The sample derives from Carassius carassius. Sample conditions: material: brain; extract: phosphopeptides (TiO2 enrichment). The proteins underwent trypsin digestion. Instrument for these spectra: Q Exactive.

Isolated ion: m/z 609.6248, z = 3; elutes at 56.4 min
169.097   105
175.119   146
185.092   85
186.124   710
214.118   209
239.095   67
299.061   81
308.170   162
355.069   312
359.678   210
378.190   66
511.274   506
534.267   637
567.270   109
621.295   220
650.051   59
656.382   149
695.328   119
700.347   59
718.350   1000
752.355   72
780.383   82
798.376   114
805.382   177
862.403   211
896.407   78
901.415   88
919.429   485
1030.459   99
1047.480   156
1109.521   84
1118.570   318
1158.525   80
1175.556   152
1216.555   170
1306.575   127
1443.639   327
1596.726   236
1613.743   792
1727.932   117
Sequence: NVLGHMQQGGSPSPFDR
Match probability: 0.99
Modifications: none
Chemical formula: C77H119N25O25S
Calculated monoisotopic mass: 1825.8530 Da
Mass error: -0.2 ppm
Bonds covered: 12 of 16
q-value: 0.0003
Observed mass: 1825.853 Da
Residues the ladder does not order: N1-V2, L3-G4, P14-D16
Annotated peaks:
718.350  y6
1613.743  y15
186.124  a2
534.267  y4
919.429  y9
1443.639  y13
1596.726  y15-NH3
621.295  y5
862.403  y8
359.678  y6++
214.118  b2
805.382  y7
308.170  LGH internal
1047.480  y10
1175.556  y11
175.119  y1
1306.575  y12
798.376  y15-H2O++
1030.459  y10-NH3
901.415  y9-H2O
185.092  SP internal
1109.521  b11
780.383  b7
1158.525  y11-NH3
700.347  y6-H2O